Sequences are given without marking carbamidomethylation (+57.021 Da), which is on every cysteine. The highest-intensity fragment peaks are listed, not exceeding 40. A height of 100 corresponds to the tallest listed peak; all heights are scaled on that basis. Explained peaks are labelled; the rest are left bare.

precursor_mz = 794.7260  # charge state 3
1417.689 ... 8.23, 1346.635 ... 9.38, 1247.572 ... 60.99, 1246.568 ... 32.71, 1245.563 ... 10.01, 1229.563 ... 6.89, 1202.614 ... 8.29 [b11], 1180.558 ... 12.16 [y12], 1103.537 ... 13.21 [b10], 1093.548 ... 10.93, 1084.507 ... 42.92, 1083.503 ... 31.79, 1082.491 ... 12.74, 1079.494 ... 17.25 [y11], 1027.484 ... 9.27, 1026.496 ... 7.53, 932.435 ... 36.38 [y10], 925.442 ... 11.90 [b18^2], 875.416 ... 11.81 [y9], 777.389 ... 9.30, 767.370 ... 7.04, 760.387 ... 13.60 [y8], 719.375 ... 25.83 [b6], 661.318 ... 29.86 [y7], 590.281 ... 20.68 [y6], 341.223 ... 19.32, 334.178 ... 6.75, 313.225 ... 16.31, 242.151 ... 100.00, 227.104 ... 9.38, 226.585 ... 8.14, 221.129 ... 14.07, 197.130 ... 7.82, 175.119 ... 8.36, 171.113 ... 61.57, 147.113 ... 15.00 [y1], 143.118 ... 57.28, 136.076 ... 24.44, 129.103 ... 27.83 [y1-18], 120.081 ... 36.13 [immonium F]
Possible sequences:
* SKFQEVPETGVTFGDVAGADQ(deam)AK (0.90)
Molecular formula: C104H160N26O38
Mass error: +7.3 ppm
Intensity explained: 32%
Bond coverage: 11 of 22
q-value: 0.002
Precursor neutral mass: 2381.156 Da
Order not fixed by the main ion series: S1-V6, P7-G10, A19-A22

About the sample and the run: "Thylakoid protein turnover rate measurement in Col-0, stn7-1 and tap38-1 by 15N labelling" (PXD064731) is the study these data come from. The sample analysed here came from Arabidopsis thaliana. Recorded for this sample: strain: Col-0; genotype: wild type; treatment: 15N metabolic labelling. Enzyme used for proteolysis: trypsin. The peptide ions were fragmented by HCD; the mass spectrometer was Orbitrap Exploris 240.